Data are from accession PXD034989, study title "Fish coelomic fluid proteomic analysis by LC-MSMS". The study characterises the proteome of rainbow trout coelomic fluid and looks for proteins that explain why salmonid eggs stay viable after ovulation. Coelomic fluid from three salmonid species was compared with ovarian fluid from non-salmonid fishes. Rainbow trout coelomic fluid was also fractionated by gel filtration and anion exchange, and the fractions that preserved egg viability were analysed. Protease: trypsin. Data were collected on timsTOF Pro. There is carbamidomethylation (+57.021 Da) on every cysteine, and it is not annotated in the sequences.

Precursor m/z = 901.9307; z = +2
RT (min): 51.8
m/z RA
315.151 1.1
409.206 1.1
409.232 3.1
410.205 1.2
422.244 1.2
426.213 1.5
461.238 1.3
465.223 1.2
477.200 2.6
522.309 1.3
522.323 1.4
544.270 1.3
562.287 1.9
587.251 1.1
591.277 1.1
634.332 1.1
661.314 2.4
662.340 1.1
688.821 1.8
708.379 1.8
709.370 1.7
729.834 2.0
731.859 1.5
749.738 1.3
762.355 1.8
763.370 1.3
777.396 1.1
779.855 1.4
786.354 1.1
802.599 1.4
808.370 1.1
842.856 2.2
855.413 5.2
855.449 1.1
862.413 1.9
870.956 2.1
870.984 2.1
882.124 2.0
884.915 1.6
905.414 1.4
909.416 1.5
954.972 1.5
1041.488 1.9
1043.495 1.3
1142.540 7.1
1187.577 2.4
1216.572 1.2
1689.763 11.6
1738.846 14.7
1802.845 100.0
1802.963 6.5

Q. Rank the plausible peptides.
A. LPESYATWM(ox)GEIHPR (near certain)

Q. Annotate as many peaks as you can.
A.
mz,ion
409.232,y3 +HPR
522.309,y4 +I
708.379,y6 +GE
855.413,y7 +M(ox)
1041.488,y8 +W
1142.540,y9 +T
688.821,y11^2+ +YA
1689.763,y14 +PES
661.314,b6
762.355,b7 +T
634.332,y5-NH3
409.206,b4-H2O
1802.845,parent

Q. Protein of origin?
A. Xaa-Pro dipeptidase (PEPD, A0A8C7WJE9, Oncorhynchus mykiss), residues 109 to 123; number of other genes with the same peptide: 4.

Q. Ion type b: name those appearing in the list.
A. b6 and b7.